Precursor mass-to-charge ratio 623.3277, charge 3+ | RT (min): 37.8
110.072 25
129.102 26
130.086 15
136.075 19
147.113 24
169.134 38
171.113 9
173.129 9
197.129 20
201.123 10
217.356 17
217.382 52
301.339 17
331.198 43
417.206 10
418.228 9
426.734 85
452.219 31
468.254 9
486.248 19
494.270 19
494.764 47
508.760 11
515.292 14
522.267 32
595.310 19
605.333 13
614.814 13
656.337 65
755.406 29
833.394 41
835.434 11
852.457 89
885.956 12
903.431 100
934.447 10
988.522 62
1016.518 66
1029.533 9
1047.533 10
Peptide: PTYRSPSGGLPVSTHPSK
Confidence in the match: firm, 99%
Elemental formula: C82H130N24O26; Precursor mass error: +1.3 ppm; Explained intensity: 71%; Bond coverage: 9 of 17; Protein: Protein piccolo (Pclo, Q9QYX7); Measured neutral mass: 1866.961 Da
Fragment annotation:
110.072 25 imm H
129.102 26 y1-18
130.086 15 y1-17
136.075 19 imm Y
147.113 24 y1
169.134 38 int PV-28
171.113 9 a2
173.129 9 ?
197.129 20 int PV
201.123 10 ?
217.356 17 ?
217.382 52 ?
301.339 17 ?
331.198 43 y3
417.206 10 ?
418.228 9 ?
426.734 85 y8^2+
452.219 31 b9^2+
468.254 9 y4
486.248 19 ?
494.270 19 ?
494.764 47 ?
508.760 11 b10^2+
515.292 14 ?
522.267 32 int PVSTH
595.310 19 ?
605.333 13 ?
614.814 13 ?
656.337 65 y6
755.406 29 y7
833.394 41 ?
835.434 11 y16^2+
852.457 89 y8
885.956 12 y17^2+
903.431 100 b9
934.447 10 ?
988.522 62 a10
1016.518 66 b10
1029.533 9 ?
1047.533 10 ?

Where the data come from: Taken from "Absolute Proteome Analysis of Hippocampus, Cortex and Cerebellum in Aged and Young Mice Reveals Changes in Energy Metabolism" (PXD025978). Taxon: Mus musculus. Conditions of this sample: strain: C57BL/10J; extract: SDS lysate, MED FASP LysC and trypsin digest. enzyme=trypsin. The peptide ions were fragmented by HCD; the mass spectrometer was Q Exactive HF.